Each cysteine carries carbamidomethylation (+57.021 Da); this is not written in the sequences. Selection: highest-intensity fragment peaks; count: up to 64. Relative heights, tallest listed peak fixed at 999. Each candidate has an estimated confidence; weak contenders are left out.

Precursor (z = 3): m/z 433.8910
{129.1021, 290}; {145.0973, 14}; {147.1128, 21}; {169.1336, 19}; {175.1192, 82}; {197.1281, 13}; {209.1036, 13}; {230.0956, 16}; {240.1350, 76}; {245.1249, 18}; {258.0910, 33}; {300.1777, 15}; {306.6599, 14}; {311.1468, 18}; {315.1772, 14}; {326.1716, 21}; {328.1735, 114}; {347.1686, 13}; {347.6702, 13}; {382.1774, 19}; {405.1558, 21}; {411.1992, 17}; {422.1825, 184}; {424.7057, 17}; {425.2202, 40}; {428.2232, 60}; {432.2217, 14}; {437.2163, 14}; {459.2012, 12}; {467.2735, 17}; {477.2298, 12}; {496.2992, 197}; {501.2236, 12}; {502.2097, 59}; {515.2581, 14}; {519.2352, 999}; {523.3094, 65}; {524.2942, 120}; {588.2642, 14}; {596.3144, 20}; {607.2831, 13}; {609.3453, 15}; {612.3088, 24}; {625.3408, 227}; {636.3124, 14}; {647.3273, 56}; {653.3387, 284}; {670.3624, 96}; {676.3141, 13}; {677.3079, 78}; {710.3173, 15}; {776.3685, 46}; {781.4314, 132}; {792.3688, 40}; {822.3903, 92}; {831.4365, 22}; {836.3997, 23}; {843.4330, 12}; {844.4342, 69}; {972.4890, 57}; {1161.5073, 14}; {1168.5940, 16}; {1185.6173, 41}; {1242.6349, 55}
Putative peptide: GGGRPVEKPCSR
Confidence: confident
Formula: C52H90N20O17S
Theoretical neutral mass: 1298.6514 Da
Precursor mass error: -0.1 ppm
Explained intensity: 69%
Labelled peaks: 175.1192 -> y1, 422.1825 -> y3, 519.2352 -> y4, 647.3273 -> y5, 776.3685 -> y6, 972.4890 -> y8, 1185.6173 -> y10, 1242.6349 -> y11, 328.1735 -> b4, 425.2202 -> b5, 524.2942 -> b6, 653.3387 -> b7, 781.4314 -> b8, 245.1249 -> y2-NH3, 405.1558 -> y3-NH3, 501.2236 -> y4-H2O, 502.2097 -> y4-NH3, 1168.5940 -> y10-NH3, 311.1468 -> b4-NH3, 636.3124 -> b7-NH3, 300.1777 -> a4, 496.2992 -> a6, 625.3408 -> a7, 169.1336 -> int. PV-CO, 197.1281 -> int. PV, 230.0956 -> int. PC-CO, 258.0910 -> int. PC, 326.1716 -> int. PVE

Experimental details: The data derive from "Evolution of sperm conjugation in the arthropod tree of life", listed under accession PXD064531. Experimental condition: organism: Cuerna striata; material: spermatostyles (pooled from several males); extract: SDS-PAGE gel slice, in-gel tryptic digest; fraction: gel slice 2. Digest: trypsin. Instrument = Orbitrap Fusion Lumos.